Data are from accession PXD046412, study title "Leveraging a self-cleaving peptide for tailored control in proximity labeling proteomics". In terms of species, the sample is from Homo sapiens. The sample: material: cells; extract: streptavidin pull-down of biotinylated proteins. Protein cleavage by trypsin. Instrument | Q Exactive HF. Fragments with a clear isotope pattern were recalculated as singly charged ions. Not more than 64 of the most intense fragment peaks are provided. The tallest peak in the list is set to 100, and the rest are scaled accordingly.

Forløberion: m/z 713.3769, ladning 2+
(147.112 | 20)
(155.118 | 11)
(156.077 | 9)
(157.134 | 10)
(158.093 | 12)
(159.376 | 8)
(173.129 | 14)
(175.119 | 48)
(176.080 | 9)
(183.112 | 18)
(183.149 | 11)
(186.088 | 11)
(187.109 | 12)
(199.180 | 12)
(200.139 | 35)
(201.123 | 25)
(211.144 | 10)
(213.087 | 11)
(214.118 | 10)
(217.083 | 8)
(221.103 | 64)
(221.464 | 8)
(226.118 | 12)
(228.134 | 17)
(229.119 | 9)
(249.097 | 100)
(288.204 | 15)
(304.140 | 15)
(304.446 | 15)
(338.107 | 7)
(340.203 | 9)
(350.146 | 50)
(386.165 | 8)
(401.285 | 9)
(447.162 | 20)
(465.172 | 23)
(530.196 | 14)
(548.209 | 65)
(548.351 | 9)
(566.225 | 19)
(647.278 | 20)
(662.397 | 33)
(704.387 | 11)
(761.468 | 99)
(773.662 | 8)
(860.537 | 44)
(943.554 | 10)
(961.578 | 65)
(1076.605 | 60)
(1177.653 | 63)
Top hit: (pyro)-QHTDTVVNFLIR
Certainty: very strong, 99%
Modified residues: cyclisation to pyroglutamate on the N-terminus
Molecular formula: C64H100N18O19
Intensity explained: 76%
From protein: Transformation/transcription domain-associated protein (TRRAP, Q9Y4A5)
Residues: 2092-2103
Species: Homo sapiens
Measured neutral mass: 1424.739 Da
Fragment matches: 158.09 -> y(1)-NH3, 173.13 -> int TV-CO, 175.12 -> y(1), 183.11 -> int TV-H2O, 201.12 -> int TV, 214.12 -> int VN, 217.08 -> int TD, 221.10 -> a(2), 249.10 -> b(2), 288.20 -> y(2), 350.15 -> b(3), 401.29 -> y(3), 447.16 -> b(4)-H2O, 465.17 -> b(4), 548.21 -> b(5)-H2O, 548.35 -> y(4), 566.23 -> b(5), 647.28 -> b(6)-H2O, 662.40 -> y(5), 704.39 -> prec-H2O^2, 761.47 -> y(6), 860.54 -> y(7), 943.55 -> y(8)-H2O, 961.58 -> y(8), 1076.61 -> y(9), 1177.65 -> y(10)